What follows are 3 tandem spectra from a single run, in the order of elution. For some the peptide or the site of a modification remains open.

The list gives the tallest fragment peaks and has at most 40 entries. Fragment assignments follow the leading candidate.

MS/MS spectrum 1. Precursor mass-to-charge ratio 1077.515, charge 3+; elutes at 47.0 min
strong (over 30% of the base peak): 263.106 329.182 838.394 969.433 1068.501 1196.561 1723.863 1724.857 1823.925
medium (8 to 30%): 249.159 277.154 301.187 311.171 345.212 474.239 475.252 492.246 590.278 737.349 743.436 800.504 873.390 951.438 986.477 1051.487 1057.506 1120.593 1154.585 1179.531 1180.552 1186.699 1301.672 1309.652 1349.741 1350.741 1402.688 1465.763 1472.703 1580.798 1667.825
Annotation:
- 475.252: y4
- 590.278: y5
- 737.349: y6
- 838.394: y7
- 969.433: y8
- 1068.501: y9
- 1196.561: y10
- 1309.652: y11
- 1472.703: y12
- 277.154: b2
- 492.246: b4
- 1154.585: b10
- 329.182: y3-18
- 1051.487: y9-17
- 1179.531: y10-17
- 474.239: b4-18
- 249.159: a2
Candidates: {"LYNTISNGKYPSWTMYIQVMTFDQAEK as its M+2 isotope": 0.80, "LYNTISN[Deamidated]GKYPSWTMYIQVMTFDQAEK as its M+1 isotope": 0.10}
Deamidation and a 13C precursor both add about 1 Da.

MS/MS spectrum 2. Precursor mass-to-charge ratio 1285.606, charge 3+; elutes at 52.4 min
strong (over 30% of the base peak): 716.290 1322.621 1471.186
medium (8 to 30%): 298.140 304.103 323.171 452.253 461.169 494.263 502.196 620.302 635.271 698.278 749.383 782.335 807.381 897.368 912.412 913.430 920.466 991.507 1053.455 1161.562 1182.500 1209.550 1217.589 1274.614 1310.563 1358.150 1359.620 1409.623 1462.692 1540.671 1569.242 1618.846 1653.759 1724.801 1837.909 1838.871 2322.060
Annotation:
- 635.271: y4
- 782.335: y5
- 897.368: y6
- 1053.455: y8
- 1182.500: y9
- 1310.563: y10
- 1409.623: y11
- 1540.671: y12
- 1653.759: y13
- 1724.801: y14
- 1837.909: y15
- 2322.060: y19
- 1161.562: y19^2+
- 1322.621: y22^2+
- 1358.150: y23^2+
- 1471.186: y25^2+
- 1569.242: y27^2+
- 461.169: b4
- 716.290: b7
- 912.412: b9
- 1209.550: b12
- 1462.692: y25-17^2+
- 698.278: b7-18
- 298.140: internal PEA
- 323.171: internal PPQ
- 452.253: internal PSAPV
- 494.263: internal PVPEA
- 620.302: internal PEAPPQ
Candidates: {"MDVDPSAPVPEAPPQPNC[Carbamidomethyl]LIALMVQEGVDFHC[Carbamidomethyl]YR as its M+2 isotope": 0.99}

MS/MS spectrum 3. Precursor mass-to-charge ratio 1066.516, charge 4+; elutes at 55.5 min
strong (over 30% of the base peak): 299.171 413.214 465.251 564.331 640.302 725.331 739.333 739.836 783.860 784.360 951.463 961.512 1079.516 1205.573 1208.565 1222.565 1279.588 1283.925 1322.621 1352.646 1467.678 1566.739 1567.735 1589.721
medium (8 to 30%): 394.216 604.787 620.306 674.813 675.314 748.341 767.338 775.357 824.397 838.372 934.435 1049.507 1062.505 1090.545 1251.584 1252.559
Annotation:
- 725.331: y6
- 824.397: y7
- 1589.721: y13
- 1049.507: y18^2+
- 1222.565: y32^3+
- 1251.584: y33^3+
- 1283.925: y34^3+
- 299.171: b3
- 413.214: b4
Candidates: {"LGQNPSPSELEDLIRDVDADNSGHIDFNEFLVMMSQTK as its M+1 isotope": 0.50, "LGQNPSPSELEDLIRDVDADN[Deamidated]SGHIDFNEFLVMMSQTK": 0.05}
Deamidation and a 13C precursor both add about 1 Da.

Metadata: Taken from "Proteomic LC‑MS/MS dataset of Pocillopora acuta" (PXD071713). Sample: Pocillopora acuta. Sample conditions: material: whole larvae (pool of 10); time: stage 4 settler. Enzyme used for proteolysis: trypsin. How were the spectra acquired? On Q Exactive HF, using HCD.